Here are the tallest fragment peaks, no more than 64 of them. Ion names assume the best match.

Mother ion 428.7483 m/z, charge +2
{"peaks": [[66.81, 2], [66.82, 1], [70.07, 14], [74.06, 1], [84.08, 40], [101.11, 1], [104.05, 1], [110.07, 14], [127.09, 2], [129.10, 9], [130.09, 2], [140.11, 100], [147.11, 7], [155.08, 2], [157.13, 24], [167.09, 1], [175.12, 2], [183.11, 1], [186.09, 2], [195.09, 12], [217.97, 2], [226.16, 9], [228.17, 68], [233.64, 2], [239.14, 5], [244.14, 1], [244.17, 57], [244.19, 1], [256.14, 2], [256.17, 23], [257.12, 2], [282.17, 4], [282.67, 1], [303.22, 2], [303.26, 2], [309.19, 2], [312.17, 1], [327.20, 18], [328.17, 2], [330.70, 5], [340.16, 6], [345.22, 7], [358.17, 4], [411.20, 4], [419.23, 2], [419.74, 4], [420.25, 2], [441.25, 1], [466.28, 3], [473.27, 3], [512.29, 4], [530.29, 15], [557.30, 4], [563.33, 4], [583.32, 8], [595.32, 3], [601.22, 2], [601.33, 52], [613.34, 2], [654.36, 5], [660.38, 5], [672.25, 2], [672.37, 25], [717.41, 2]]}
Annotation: 147.11 is y1 | 244.17 is y2 | 345.22 is y3 | 473.27 is y5 | 530.29 is y6 | 601.33 is y7 | 672.37 is y8 | 256.17 is b2 | 327.20 is b3 | 441.25 is b5 | 512.29 is b6 | 613.34 is b7 | 129.10 is y1-H2O | 130.09 is y1-NH3 | 226.16 is y2-H2O | 583.32 is y7-H2O | 654.36 is y8-H2O | 239.14 is b2-NH3 | 309.19 is b3-H2O | 595.32 is b7-H2O | 157.13 is a1 | 228.17 is a2 | 419.74 is parent-H2O++ | 186.09 is int AGG | 257.12 is int AAGG | 70.07 is imm P | 74.06 is imm T | 84.08 is imm K-NH3 | 101.11 is imm K
Best hit: K[Propionyl]AAGGATPK
Chance of being right: 85%
Competing matches: [Propionyl]-KAAGGATPK (5%)
The peaks do not settle the modification site.
Modified residues: propionylation on K1
Formula: C37H65N11O12
Precursor error: +0.7 ppm
Backbone bonds with an ion: 8 of 8
Organism: Homo sapiens
Measured neutral mass: 855.482 Da
Order not shown by the fragments: none

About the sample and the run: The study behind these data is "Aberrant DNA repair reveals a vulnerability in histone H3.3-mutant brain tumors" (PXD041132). Material from Homo sapiens was analysed. Protease: trypsin. MS instrument: Q Exactive HF | fragmentation: HCD.